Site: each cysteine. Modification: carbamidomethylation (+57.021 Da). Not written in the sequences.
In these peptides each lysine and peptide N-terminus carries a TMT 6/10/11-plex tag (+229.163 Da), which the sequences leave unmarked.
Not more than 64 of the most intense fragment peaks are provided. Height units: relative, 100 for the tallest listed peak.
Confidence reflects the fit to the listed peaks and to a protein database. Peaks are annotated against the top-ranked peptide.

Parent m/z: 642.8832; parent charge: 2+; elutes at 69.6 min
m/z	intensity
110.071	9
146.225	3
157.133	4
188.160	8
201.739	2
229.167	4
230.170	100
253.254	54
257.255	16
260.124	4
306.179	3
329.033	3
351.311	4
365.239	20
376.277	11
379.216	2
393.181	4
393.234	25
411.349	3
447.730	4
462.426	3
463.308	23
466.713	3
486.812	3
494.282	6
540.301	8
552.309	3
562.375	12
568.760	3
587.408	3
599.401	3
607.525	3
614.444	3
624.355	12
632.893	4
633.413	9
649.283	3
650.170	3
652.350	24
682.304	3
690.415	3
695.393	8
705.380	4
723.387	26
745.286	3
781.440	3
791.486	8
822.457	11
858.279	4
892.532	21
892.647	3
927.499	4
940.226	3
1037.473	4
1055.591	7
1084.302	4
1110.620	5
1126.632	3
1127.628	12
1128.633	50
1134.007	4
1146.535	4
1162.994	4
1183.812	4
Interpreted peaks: 376.277 y1; 463.308 y2; 562.375 y3; 633.413 y4; 791.486 y6; 892.532 y7; 393.234 b1; 494.282 b2; 652.350 b4; 723.387 b5; 822.457 b6; 705.380 b5-H2O; 365.239 a1; 624.355 a4; 695.393 a5; 260.124 int TGT; 230.170 whole tag
Match: YTGTAVSK
Estimated confidence: almost certain
Modifications: only the fixed ones
Calculated monoisotopic mass: 1283.7491 Da
Precursor error: +2.1 ppm
Matched intensity: 52%
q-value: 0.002
Neutral mass: 1283.752 Da
Residues whose order the peaks leave open: G3-T4

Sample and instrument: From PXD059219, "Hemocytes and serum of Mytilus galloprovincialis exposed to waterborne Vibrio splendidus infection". Taxon: Mytilus galloprovincialis. Proteolytic enzyme: trypsin. Instrument = LTQ Orbitrap Elite.